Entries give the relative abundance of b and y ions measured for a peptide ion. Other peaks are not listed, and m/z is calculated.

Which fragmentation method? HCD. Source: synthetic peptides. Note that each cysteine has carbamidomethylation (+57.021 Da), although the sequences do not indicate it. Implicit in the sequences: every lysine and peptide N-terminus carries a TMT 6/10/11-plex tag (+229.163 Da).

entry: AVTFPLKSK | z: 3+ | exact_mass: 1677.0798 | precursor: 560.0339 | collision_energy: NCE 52
#M/Z, Relative, ion
301.2073, 100, b1
376.2757, 21, y1
400.2757, 53, b2
410.7865, 2, y3++
463.3078, 31, y2
467.3285, 1, y4++
501.3234, 49, b3
515.8549, 5, y5++
608.3969, 1, b7++
648.3918, 16, b4
745.4446, 1, b5
820.5657, 2, y3
858.5287, 2, b6
1030.7025, 4, y5

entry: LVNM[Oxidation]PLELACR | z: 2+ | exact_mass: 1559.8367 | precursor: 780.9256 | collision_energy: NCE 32
#M/Z, Relative, ion
175.1190, 37, y1
335.1496, 5, y2
343.2543, 100, b1
406.1867, 8, y3
429.7287, 3, y7++
442.3227, 61, b2
519.2708, 45, y4
556.3656, 46, b3
648.3134, 8, y5
703.4010, 32, b4
858.4502, 45, y7
913.5378, 4, b6
1005.4856, 2, y8
1042.5804, 11, b7
1119.5286, 5, y9
1218.5969, 5, y10
1226.7017, 4, b9

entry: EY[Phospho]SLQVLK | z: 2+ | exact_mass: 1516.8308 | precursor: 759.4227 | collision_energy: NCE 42
#M/Z, Relative, ion
359.2128, 34, b1
376.2757, 100, y1
489.3598, 35, y2
588.4282, 19, y3
602.2424, 13, b2
689.2745, 18, b3
716.4868, 10, y4
802.3586, 18, b4
829.5709, 5, y5
916.6029, 4, y6
930.4171, 35, b5
1029.4856, 12, b6
1142.5696, 6, b7

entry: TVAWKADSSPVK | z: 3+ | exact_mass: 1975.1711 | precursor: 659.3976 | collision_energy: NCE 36
#M/Z, Relative, ion
286.7021, 3, y3++
331.2179, 38, b1
376.2757, 55, y1
430.2863, 29, b2
475.3441, 6, y2
501.3234, 30, b3
522.8339, 24, b5++
558.3525, 11, b6++
572.3969, 57, y3
615.8660, 100, b7++
645.3951, 23, y8++
687.4027, 9, b4
702.8980, 17, b9++
738.4348, 13, y9++
746.4610, 54, y5
751.4244, 1, b10++
773.9533, 14, y10++
800.9586, 6, b11++
823.4875, 7, y11++
861.4879, 9, y6
932.5250, 13, y7
1230.7247, 3, b7
1289.7830, 1, y8

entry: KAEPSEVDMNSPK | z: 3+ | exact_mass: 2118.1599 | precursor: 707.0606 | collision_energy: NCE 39
#M/Z, Relative, ion
237.1679, 12, y2++
280.6839, 2, y3++
294.2177, 10, b1++
329.7362, 13, b2++
376.2757, 39, y1
394.2575, 71, b3++
403.2256, 2, y5++
442.7839, 16, b4++
473.3285, 100, y2
486.2999, 25, b5++
550.8212, 64, b6++
560.3605, 25, y3
587.4281, 12, b1
600.3555, 13, b7++
657.8689, 80, b8++
658.4652, 4, b2
674.4034, 19, y4
723.3892, 5, b9++
780.4106, 5, b10++
787.5078, 16, b3
805.4440, 11, y5
823.9266, 1, b11++
920.4709, 9, y6
971.5926, 2, b5
1019.5393, 3, y7
1100.6353, 6, b6
1314.7306, 4, b8
1332.6666, 2, y10

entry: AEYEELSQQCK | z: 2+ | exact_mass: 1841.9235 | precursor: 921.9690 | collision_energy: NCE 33
#M/Z, Relative, ion
301.2073, 60, b1
376.2757, 58, y1
430.2499, 100, b2
536.3064, 59, y2
593.3132, 33, b3
664.3650, 41, y3
722.3558, 49, b4
792.4235, 25, y4
851.3984, 70, b5
879.4556, 58, y5
964.4825, 38, b6
992.5396, 28, y6
1051.5145, 19, b7
1121.5823, 20, y7
1179.5731, 12, b8
1250.6249, 12, y8
1307.6317, 9, b9
1413.6881, 11, y9
1467.6624, 2, b10
1542.7307, 5, y10